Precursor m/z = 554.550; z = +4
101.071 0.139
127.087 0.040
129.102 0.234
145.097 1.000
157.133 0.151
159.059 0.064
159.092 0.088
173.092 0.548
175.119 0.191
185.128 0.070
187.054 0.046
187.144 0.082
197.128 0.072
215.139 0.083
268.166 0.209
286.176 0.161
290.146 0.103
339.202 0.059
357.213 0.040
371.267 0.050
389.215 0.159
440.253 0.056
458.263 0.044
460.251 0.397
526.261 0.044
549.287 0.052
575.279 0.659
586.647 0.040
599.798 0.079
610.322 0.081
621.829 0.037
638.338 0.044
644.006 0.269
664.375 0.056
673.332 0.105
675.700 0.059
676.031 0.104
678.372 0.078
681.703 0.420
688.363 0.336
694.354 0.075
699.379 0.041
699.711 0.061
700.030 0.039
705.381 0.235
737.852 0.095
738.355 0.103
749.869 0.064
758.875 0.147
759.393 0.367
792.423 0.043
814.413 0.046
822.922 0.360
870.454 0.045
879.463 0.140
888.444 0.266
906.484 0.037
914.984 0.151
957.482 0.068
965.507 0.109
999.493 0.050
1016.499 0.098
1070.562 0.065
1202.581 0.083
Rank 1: TALTAIKEGKWQEALDAVDR
Est. probability: 0.99
Modifications: none | Share of listed intensity explained: 82% | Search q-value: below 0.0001 | Protein's organism: Akkermansia muciniphila | Observed mass: 2214.171 Da
Marked peaks: 101.07: imm(Q) | 145.10: a2 | 157.13: internal AL-CO | 159.09: imm(W) | 173.09: b2 | 175.12: y1 | 185.13: internal AL | 187.14: internal LT-CO | 197.13: internal LT-H2O | 215.14: internal LT | 268.17: b3-H2O | 286.18: b3 | 290.15: y2 | 357.21: internal ALTA | 389.22: y3 | 440.25: b5-H2O | 458.26: b5 | 460.25: y4 | 575.28: y5 | 586.65: y15 3+ | 610.32: y16 3+ | 644.01: y17 3+ | 664.38: b12 2+ | 681.70: y18 3+ | 688.36: y6 | 694.35: y12 2+ | 705.38: y19 3+ | 749.87: y13-H2O 2+ | 758.88: y13 2+ | 759.39: y7 | 814.41: y14-NH3 2+ | 822.92: y14 2+ | 870.45: y15-H2O 2+ | 879.46: y15 2+ | 888.44: y8 | 914.98: y16 2+ | 965.51: y17 2+ | 1016.50: y9 | 1202.58: y10

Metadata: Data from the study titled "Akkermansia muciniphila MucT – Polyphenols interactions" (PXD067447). Taxonomy: Akkermansia muciniphila ATCC BAA-835. The proteins were cleaved with trypsin. Acquisition details: instrument Orbitrap Exploris 480, fragmentation HCD.